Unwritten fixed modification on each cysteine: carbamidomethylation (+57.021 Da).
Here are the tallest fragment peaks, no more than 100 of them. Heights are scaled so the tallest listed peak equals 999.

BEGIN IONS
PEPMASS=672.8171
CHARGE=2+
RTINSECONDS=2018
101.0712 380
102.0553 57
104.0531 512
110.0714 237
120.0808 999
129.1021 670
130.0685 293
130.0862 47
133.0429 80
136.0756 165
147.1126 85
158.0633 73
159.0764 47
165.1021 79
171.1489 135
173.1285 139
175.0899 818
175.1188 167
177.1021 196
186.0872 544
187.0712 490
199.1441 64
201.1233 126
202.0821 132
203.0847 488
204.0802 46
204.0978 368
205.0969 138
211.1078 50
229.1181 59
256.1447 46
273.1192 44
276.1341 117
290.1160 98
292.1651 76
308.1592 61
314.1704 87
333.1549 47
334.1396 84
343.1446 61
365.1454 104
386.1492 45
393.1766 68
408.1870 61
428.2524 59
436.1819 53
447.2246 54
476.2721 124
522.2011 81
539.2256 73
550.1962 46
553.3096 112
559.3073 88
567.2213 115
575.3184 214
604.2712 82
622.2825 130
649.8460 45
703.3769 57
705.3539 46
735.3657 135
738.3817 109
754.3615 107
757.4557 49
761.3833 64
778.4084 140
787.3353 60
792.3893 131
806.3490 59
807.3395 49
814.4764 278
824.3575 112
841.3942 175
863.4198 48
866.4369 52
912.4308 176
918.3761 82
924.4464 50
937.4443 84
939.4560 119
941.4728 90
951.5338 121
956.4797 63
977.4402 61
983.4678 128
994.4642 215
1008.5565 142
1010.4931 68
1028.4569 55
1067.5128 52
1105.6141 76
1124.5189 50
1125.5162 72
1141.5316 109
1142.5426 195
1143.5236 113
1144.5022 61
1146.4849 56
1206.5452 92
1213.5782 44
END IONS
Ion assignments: y2 +QG 204.0978, y4 +GF 408.1870, y7 +KEL 778.4084, y8 +Y 941.4728, y10 +SN 1142.5426, y11 +A 1213.5782, b2 +MA 203.0847, b3 +S 290.1160, b5 +NY 567.2213, b7 +KE 824.3575, b8 +L 937.4443, b9 +G 994.4642, b10 +F 1141.5316, y2-H2O 186.0872, y2-NH3 187.0712, y3-H2O 333.1549, y3-NH3 334.1396, y7-NH3 761.3833, y8-NH3 924.4464, y10-NH3 1125.5162, b4-H2O 386.1492, b5-NH3 550.1962, b7-H2O 806.3490, b7-NH3 807.3395, b9-NH3 977.4402, a2 175.0899, a5 539.2256, internal AS 159.0764, internal GF-CO 177.1021, internal SN 202.0821, internal GF 205.0969, internal ASN 273.1192, internal FQ 276.1341, internal YK 292.1651, internal SNY 365.1454, internal KELG 428.2524, internal ASNY 436.1819, internal ELGF 447.2246, immonium Q 101.0712, immonium E 102.0553, immonium M 104.0531, immonium F 120.0808, immonium Y 136.0756
Rank 1: MASNYKELGFQG
Posterior probability: 99%
Other contenders: nothing close
PTMs: none | Chemical formula: C59H89N15O19S | Calculated mass: 1343.6180 Da | Mass error: +1.2 ppm | Intensity explained: 55% | Cleavages seen: 9 of 11 | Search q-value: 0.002 | Source protein: Myoglobin (MB, P02144) | Location: 143-154 | Specificity: one end was not made by the enzyme | Residues the ladder does not order: K6-E7, Q11-G12

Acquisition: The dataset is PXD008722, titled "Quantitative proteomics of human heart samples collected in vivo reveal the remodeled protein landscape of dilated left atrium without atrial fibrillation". This sample is of Homo sapiens origin. Sample details: material: right atrium biopsy; clinical group: mitral valve regurgitation; fraction: 2. Protein digestion was performed with trypsin. Mass spectrometer: Q Exactive. Fragmentation method: HCD.